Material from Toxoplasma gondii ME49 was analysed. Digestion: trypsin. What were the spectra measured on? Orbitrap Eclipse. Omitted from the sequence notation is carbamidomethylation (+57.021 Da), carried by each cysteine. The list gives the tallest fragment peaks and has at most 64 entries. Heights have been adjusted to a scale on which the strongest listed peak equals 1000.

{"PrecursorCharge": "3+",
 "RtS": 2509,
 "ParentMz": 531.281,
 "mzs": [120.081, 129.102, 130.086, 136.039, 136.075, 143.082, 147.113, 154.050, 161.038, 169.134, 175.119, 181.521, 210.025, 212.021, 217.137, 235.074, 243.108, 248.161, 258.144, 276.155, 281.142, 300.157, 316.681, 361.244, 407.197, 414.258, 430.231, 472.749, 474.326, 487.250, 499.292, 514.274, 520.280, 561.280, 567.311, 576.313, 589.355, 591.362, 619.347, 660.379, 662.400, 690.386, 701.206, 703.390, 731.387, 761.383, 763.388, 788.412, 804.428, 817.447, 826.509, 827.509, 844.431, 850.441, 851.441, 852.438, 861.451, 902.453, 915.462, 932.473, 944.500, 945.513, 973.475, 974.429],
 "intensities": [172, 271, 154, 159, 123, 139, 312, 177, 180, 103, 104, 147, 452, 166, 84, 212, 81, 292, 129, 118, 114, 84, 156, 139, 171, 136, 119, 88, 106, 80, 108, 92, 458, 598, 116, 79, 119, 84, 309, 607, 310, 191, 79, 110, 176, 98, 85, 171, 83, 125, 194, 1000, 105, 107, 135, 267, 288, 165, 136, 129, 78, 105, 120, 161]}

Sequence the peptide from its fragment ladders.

Precursor (3+) at m/z 531.281: neutral mass 1590.821 Da.

Starting from water plus a proton (19.018), the y series reads from the C-terminus:
y1 147.113: +128.095 = K
y2 276.155: +129.042 = E
y3 407.197: +131.042 = M
y4 520.280: +113.083 = L/I
y5 619.347: +99.067 = V
y6 690.386: +71.039 = A
y7 804.428: +114.042 = N
y8 861.451: +57.023 = G
y9 932.473: +71.022 = A
Step from the last y ion to MH+: 659.36 = a stretch that the mass alone does not identify

From the N-terminus, the b series, with one proton (1.007) as its origin:
b 561.280: +560.273 = a stretch that the mass alone does not identify
b 731.387: +170.107 = a gap, perhaps A + V, or G + L/I
b 788.412: +57.025 = G
b 902.453: +114.041 = N
b 973.475: +71.022 = A

Given the precursor mass, the b ion at 561.280 and the y ion at 932.473 break bonds that are 99.08 apart: V

Reading, N- to C-terminus: <560.273>VAGNAVLMEK (unresolved stretches are given as masses). Mass does not tell L from I, so L stands for either.

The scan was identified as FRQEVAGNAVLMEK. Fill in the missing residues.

Gap 560.273 -> FRQE (560.271)
The peptide's calculated mass is 1590.819 Da.

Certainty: very strong
Labelled peaks: 147.113 is y1, 276.155 is y2, 407.197 is y3, 520.280 is y4, 619.347 is y5, 690.386 is y6, 804.428 is y7, 861.451 is y8, 932.473 is y9, 561.280 is b4, 281.142 is b4++, 731.387 is b6, 788.412 is b7, 902.453 is b8, 973.475 is b9, 487.250 is b9++, 129.102 is y1-H2O, 130.086 is y1-NH3, 258.144 is y2-H2O, 844.431 is y8-NH3, 915.462 is y9-NH3, 703.390 is a6, 243.108 is AGN internal, 300.157 is EVA internal, 120.081 is immonium F